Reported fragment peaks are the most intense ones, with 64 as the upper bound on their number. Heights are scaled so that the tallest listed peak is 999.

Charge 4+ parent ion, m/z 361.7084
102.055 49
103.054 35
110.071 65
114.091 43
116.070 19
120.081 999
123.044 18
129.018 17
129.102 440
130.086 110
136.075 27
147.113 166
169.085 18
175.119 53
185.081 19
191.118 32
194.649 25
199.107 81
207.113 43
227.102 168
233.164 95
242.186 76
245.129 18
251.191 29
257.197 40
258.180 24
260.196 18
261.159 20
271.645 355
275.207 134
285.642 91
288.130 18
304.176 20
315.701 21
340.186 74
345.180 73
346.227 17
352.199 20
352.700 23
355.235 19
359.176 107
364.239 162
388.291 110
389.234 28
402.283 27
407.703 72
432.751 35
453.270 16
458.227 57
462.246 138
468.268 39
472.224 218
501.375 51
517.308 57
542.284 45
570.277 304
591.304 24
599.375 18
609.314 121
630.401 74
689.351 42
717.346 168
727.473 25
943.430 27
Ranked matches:
  FREHFPEILKK, probability 0.99
Chemical formula: C69H106N18O16 | Error: +0.7 ppm | Bond coverage: 8 of 10 | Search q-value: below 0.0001 | Protein's organism: Homo sapiens
Assigned peaks:
y1 147.11
y2 275.21
y3 388.29
y3^2 194.65
y4 501.38
y4^2 251.19
y6 727.47
y6^2 364.24
b2 304.18
b4 570.28
b4^2 285.64
b5 717.35
b5^2 359.18
b6^2 407.70
b7^2 472.22
y1-18 129.10
y1-17 130.09
y2-18 257.20
y2-17 258.18
y6-18^2 355.24
a4 542.28
a5 689.35
internal PE-28 199.11
internal PE 227.10
internal LK 242.19
internal FP 245.13
internal PEI 340.19
internal PEIL 453.27
E immonium 102.06
H immonium 110.07
F immonium 120.08

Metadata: Species listed for the study: Homo sapiens and Mus musculus. Proteins were proteolysed with trypsin. The mass spectrometer was Q Exactive.